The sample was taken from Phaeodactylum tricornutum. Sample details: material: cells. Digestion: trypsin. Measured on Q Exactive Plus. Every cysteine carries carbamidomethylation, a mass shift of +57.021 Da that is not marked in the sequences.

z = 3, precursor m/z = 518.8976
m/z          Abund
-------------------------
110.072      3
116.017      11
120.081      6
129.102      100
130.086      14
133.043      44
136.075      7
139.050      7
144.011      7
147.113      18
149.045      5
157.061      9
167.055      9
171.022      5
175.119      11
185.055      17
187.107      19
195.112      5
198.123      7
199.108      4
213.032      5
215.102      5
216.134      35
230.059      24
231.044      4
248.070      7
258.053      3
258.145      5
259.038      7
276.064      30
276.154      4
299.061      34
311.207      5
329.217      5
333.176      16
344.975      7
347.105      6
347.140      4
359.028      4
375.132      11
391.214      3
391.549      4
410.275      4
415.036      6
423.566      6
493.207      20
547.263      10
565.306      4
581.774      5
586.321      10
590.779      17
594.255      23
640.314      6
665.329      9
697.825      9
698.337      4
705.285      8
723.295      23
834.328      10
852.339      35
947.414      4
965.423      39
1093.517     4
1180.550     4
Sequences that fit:
1. CDVSKLEETCGEK, 99%
Modified residues: only the fixed ones
Monoisotopic mass: 1553.6702 Da
Intensity explained: 69%
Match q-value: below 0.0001
Species: Phaeodactylum tricornutum
Residues the ladder does not order: none
Annotated peaks: {"y_1-18": 129.102, "a_1": 133.043, "y_8": 965.423, "y_7": 852.339, "SK internal": 216.134, "b_2": 276.064, "y_6": 723.295, "y_5": 594.255, "y_4": 493.207, "VS internal": 187.107, "y_1": 147.113, "y_10(2+)": 590.779, "y_3": 333.176, "y_1-17": 130.086, "b_3": 375.132, "y_9(2+)": 547.263, "y_7-18": 834.328, "y_12(2+)": 697.825, "y_6-18": 705.285, "SK-18 internal": 198.123, "a_2": 248.070, "y_11(2+)": 640.314, "DV internal": 215.102, "SKL internal": 329.217, "SKL-18 internal": 311.207, "y_10-18(2+)": 581.774, "y_2-18": 258.145, "a_3": 347.140, "y_8-18": 947.414, "y_10": 1180.550, "y_9": 1093.517, "y_2": 276.154, "b_2-18": 258.053}